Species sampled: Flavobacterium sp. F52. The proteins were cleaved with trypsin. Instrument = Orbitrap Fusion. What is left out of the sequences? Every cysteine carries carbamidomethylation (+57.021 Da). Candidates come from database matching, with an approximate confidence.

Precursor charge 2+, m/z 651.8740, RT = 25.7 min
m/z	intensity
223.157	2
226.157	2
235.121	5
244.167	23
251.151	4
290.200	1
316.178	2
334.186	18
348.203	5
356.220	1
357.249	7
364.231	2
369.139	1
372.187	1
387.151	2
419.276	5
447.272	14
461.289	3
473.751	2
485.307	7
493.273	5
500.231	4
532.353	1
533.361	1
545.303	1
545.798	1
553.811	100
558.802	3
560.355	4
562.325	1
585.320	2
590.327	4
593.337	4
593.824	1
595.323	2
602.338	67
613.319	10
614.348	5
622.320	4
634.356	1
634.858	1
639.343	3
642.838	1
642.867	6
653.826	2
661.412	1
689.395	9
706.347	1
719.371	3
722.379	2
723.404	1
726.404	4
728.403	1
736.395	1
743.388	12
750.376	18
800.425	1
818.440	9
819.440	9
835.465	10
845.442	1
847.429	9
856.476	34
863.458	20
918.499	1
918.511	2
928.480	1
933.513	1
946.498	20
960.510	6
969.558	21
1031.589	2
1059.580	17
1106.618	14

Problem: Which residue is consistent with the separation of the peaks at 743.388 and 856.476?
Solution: Subtraction gives 113.088, which matches the residue mass of leucine or isoleucine (L/I) (113.084).

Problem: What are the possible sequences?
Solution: VPHIIEEQIPK
Assignment confidence: 99%

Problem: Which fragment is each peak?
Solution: 553.811 y(9)++; 602.338 y(10)++; 856.476 y(7)+; 244.167 y(2)+; 969.558 y(8)+; 946.498 b(8)+; 334.186 b(3)+; 1059.580 b(9)+; 1106.618 y(9)+; 447.272 b(4)+; 743.388 y(6)+; 819.440 b(7)+ 13C; 818.440 b(7)+; 689.395 b(6)+; 357.249 y(3)+; 485.307 y(4)+; 642.867 parent-H2O++; 348.203 int PHI; 235.121 int PH; 419.276 a(4)+; 493.273 int HIIE; 614.348 y(5)+; 500.231 int IEEQ; 590.327 int PHIIE; 593.337 y(10)-H2O++; 560.355 b(5)+; 251.151 int HI; 461.289 int PHII; 719.371 int PHIIEE; 1031.589 a(9)+; 316.178 b(3)-H2O+; 364.231 int HII; 473.751 b(8)++; 387.151 int EEQ; 223.157 int HI-CO; 800.425 b(7)-H2O+; 918.499 a(8)+; 593.824 y(10)-NH3++; 928.480 b(8)-H2O+; 369.139 int EEQ-H2O; 356.220 int IIE; 545.303 y(9)-NH3++

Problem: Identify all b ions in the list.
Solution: b3, b4, b5, b6, b7, b8 and b9.

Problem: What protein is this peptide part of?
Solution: N-acetylmuramic acid 6-phosphate etherase (murQ, A0A444W5B4, Flavobacterium anhuiense), residues 36 to 46; it is shared, with other genes numbering 1.

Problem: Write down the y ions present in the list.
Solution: y2, y3, y4, y5, y6, y7, y8, y9 and y10.

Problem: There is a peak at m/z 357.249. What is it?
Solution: m/z 357.249 is y(3)+: the last 3 residues (IPK), charge 1+.